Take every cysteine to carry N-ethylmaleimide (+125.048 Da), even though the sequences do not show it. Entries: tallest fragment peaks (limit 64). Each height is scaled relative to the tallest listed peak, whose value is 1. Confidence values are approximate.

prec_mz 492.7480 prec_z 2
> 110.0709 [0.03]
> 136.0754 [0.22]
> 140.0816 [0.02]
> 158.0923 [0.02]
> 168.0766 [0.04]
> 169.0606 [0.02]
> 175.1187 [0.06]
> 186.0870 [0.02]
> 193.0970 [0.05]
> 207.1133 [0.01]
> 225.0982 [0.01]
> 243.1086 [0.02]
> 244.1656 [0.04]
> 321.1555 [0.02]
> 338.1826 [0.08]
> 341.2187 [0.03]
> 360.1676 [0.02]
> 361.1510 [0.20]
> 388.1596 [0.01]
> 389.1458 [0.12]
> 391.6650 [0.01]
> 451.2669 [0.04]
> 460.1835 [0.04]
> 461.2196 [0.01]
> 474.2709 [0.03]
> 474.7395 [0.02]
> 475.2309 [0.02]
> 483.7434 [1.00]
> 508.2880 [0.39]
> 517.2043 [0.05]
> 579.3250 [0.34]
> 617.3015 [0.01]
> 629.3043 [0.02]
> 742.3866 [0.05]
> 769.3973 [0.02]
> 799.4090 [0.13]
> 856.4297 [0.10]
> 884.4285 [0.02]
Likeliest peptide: QGGYAGLYR, confident, 99%
PTMs: none; Calculated monoisotopic mass: 983.4825 Da; Precursor error: -1.0 ppm; Explained intensity: 84%; Cleavages seen: 8 of 8; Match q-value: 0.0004; Order not fixed by the main ion series: none
Marked peaks:
> 110.0709 [0.03] unassigned
> 136.0754 [0.22] imm Y
> 140.0816 [0.02] unassigned
> 158.0923 [0.02] a2
> 168.0766 [0.04] b2-18
> 169.0606 [0.02] b2-17
> 175.1187 [0.06] y1
> 186.0870 [0.02] b2
> 193.0970 [0.05] unassigned
> 207.1133 [0.01] unassigned
> 225.0982 [0.01] b3-18
> 243.1086 [0.02] b3
> 244.1656 [0.04] unassigned
> 321.1555 [0.02] y2-17
> 338.1826 [0.08] y2
> 341.2187 [0.03] unassigned
> 360.1676 [0.02] unassigned
> 361.1510 [0.20] unassigned
> 388.1596 [0.01] b4-18
> 389.1458 [0.12] b4-17
> 391.6650 [0.01] unassigned
> 451.2669 [0.04] y3
> 460.1835 [0.04] b5-17
> 461.2196 [0.01] unassigned
> 474.2709 [0.03] unassigned
> 474.7395 [0.02] unassigned
> 475.2309 [0.02] unassigned
> 483.7434 [1.00] precursor-18^2+
> 508.2880 [0.39] y4
> 517.2043 [0.05] b6-17
> 579.3250 [0.34] y5
> 617.3015 [0.01] unassigned
> 629.3043 [0.02] b7-18
> 742.3866 [0.05] y6
> 769.3973 [0.02] unassigned
> 799.4090 [0.13] y7
> 856.4297 [0.10] y8
> 884.4285 [0.02] unassigned

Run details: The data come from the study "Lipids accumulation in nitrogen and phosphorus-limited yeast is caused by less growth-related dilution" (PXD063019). The study's record names Yarrowia lipolytica and Rhodotorula toruloides. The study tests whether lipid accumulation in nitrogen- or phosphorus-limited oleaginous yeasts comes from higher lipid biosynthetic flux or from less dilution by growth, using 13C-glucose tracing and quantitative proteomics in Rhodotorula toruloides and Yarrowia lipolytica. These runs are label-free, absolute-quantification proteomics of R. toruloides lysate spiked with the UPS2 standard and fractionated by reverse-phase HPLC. Conditions of this sample: strain: IFO0880; material: cells; method: label-free data-dependent acquisition, Orbitrap Fusion Lumos. The sample was digested using trypsin. Ions fragmented via HCD.